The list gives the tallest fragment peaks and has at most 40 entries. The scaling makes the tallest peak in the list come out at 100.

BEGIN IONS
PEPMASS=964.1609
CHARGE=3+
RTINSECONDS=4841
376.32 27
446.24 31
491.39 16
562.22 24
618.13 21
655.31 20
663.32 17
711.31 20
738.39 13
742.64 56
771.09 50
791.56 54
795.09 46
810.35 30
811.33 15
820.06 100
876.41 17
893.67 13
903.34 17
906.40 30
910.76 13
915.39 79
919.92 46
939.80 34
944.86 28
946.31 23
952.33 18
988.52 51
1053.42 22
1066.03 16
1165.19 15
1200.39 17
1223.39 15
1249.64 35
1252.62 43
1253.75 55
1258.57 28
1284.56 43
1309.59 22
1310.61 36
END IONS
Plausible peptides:
  [TMT6plex]-TDPPAVNGASLGPS[Phospho]ISEPDLTSVK[TMT6plex] - likely, 65%
  [TMT6plex]-TDPPAVNGASLGPSIS[Phospho]EPDLTSVK[TMT6plex] - unlikely, 30%
From protein: Tyrosine-protein phosphatase non-receptor type 14 (PTPN14, Q15678)
Protein positions: 794-817
Fragment assignments (top candidate): y1+ (376.32), b2+ or y6++ (446.24), b8++ (491.39), y3+ (562.22), b12++ (655.31), y4+ (663.32), b5+ (711.31), b14-H3PO4++ (738.39), y12-H3PO4++ or y11++ (742.64), y13-H3PO4++ (771.09), y12++ (791.56), b15-H3PO4++ (795.09), b6+ (810.35), b6+ isotope (811.33), y13++ (820.06), y14++ (876.41), b17-H3PO4++ (903.34), b7-H2O+ or y16-H3PO4++ (906.40), y15++ (919.92), b17++ (952.33), y7+ (988.52), b20-H3PO4++ (1066.03), b21++ (1165.19), y22++ (1223.39), b11+ (1252.62), b23++ (1258.57), b12+ (1309.59)

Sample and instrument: The sample derives from Homo sapiens. Recorded for this sample: strain: HEK293T; material: cells; extract: phosphopeptide enrichment (Fe-NTA); fraction: 6. Peptides were generated by digestion with trypsin. The measurements used Orbitrap Fusion Lumos as the mass spectrometer and CID for fragmentation. Expect fragment mass errors of up to 0.5 m/z.